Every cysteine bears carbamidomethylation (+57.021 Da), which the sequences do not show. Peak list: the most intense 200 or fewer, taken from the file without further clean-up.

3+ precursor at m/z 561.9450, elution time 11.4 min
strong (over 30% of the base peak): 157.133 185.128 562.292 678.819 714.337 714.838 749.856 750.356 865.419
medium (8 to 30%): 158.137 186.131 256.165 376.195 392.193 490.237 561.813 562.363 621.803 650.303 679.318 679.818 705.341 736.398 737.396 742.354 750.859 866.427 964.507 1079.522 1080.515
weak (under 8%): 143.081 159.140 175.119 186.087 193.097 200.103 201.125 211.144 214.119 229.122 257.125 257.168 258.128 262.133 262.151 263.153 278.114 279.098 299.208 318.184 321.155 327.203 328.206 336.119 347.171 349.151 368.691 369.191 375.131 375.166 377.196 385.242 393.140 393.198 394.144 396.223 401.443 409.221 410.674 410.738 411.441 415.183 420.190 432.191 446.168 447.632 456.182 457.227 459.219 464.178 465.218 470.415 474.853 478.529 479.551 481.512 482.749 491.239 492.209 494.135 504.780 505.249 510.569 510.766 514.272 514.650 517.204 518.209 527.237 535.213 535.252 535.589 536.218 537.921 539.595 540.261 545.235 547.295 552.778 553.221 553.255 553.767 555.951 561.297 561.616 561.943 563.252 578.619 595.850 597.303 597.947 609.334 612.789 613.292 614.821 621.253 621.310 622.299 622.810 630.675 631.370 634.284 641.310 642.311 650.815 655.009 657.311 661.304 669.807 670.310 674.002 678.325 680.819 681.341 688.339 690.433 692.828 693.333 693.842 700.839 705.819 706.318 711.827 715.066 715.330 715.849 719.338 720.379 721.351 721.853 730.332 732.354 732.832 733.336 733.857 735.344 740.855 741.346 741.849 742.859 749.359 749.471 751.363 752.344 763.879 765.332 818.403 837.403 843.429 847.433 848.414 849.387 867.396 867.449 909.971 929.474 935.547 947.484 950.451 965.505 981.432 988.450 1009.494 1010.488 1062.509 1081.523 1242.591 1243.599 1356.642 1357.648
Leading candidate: no reliable match

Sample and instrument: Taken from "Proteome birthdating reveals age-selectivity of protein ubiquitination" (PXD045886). organism=Homo sapiens. Experimental condition: treatment: vehicle (DMSO). Proteins were cut into peptides with trypsin. Instrument: Orbitrap Fusion Lumos (fragmentation by HCD).